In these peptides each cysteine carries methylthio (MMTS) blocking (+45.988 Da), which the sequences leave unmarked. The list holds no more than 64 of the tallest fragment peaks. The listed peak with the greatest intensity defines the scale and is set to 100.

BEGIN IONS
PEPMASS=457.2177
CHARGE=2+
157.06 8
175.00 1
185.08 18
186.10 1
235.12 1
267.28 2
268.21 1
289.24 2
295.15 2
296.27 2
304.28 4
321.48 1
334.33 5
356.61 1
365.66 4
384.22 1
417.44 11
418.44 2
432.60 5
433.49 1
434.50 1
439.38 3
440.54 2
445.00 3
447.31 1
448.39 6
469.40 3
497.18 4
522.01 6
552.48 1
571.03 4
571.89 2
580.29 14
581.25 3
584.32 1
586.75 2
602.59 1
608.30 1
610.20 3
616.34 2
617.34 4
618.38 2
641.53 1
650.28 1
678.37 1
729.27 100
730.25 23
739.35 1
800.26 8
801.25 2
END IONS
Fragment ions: 729.27: y(5), 730.25: y(5) 13C, 185.08: b(2), 580.29: y(4), 417.44: y(3), 800.26: y(6), 448.39: prec-H2O^2+, 497.18: b(4), 304.28: y(2), 581.25: y(4) 13C, 610.20: b(5), 418.44: y(3) 13C, 801.25: y(6) 13C
Candidate: LACYIER
Conf.: 99%
PTMs: only the fixed ones | Chemical formula: C39H64N10O11S2 | Monoisotopic mass: 912.4197 Da | Precursor error: +1.2 ppm | Matched intensity: 71% | From protein: Lamin (BEMITA_LOCUS12440, A0A9P0F6I9) | Observed mass: 912.421 Da

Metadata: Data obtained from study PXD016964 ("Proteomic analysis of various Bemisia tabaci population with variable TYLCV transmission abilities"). Sample origin: Bemisia tabaci. Sample details: material: whole adult insects; medium: cotton seedlings. Proteins were digested with trypsin. Spectra were acquired on LTQ Orbitrap Velos. Expect fragment mass errors of up to 0.5 m/z.